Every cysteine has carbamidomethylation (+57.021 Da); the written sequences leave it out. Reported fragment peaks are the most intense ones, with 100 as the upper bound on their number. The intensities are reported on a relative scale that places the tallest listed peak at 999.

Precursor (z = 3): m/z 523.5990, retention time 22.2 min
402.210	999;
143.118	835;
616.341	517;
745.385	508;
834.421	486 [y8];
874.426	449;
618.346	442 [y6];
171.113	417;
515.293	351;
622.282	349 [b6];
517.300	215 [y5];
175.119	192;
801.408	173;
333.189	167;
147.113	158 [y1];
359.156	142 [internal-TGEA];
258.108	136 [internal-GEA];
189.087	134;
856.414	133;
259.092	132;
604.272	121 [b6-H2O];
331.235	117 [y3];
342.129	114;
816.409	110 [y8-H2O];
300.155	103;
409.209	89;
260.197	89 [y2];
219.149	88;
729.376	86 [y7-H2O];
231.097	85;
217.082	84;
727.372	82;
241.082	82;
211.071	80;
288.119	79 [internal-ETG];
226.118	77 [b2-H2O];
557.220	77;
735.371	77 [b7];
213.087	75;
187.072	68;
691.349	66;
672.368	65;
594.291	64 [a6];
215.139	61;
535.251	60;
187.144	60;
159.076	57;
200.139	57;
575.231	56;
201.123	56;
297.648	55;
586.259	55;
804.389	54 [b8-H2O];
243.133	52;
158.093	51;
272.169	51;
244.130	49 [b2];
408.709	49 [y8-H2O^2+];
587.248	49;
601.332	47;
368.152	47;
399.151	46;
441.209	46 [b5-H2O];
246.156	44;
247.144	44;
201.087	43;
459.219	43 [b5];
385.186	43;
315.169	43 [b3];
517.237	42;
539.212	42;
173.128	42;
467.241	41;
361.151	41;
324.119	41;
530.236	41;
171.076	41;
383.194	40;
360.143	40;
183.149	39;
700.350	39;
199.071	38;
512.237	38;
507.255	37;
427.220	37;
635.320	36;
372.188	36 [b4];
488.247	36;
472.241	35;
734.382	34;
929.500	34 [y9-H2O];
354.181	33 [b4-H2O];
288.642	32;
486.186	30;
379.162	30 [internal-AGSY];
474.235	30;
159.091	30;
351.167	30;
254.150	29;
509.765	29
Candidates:
  DKAGSYLSETGEAIK, very strong
PTMs: none | Elemental formula: C67H109N17O26 | Error: +1.4 ppm | Intensity explained: 28% | Cleavages seen: 11 of 14 | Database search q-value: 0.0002 | Observed mass: 1567.775 Da | Stretches of unproven order: D1-K2, S8-E9, G11-E12

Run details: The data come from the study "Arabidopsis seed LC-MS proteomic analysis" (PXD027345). The sample originates from Arabidopsis thaliana. Sample details: strain: Columbia-0; material: germinating seeds; genotype: wild type; extract: total protein, chloroform/methanol precipitation, tryptic digest. The protease used was trypsin. The spectra come from Q Exactive HF, and fragmentation was by HCD.